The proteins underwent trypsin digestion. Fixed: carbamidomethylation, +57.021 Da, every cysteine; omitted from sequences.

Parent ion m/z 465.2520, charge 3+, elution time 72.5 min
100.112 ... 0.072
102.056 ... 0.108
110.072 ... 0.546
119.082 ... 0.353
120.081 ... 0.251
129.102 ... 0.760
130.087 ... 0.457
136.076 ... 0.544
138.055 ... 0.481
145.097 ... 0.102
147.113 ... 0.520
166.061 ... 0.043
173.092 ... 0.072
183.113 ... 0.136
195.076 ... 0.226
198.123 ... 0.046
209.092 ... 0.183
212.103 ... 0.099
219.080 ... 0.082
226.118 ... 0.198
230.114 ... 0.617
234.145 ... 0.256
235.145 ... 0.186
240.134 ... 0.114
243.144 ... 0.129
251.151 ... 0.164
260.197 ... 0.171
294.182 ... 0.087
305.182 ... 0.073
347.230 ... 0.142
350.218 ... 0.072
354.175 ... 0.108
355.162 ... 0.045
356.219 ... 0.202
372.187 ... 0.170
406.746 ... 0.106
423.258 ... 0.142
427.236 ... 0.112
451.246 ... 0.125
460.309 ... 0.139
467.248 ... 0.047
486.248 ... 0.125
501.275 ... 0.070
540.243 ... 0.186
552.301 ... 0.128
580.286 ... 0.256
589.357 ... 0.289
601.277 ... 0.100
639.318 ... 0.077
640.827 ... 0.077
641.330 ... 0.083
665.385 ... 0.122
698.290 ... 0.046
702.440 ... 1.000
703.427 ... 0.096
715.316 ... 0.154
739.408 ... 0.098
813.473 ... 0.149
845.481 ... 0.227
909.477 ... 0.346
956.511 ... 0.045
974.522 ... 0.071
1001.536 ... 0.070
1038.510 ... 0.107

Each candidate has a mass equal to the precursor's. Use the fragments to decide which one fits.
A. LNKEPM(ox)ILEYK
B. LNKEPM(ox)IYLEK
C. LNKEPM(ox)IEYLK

C

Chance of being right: 99%
Marked peaks: 129.102 y1-H2O | 136.076 immonium Y | 147.113 y1 | 130.087 y1-NH3 | 909.477 y7 | 260.197 y2 | 372.187 int. NKE | 423.258 y3 | 243.144 b4^2 | 552.301 y4 | 486.248 b8^2 | 665.385 y5 | 354.175 int. NKE-H2O | 102.056 immonium E | 1038.510 y8 | 641.330 y10^2 isotope | 640.827 y10^2 | 974.522 y8-CH4SO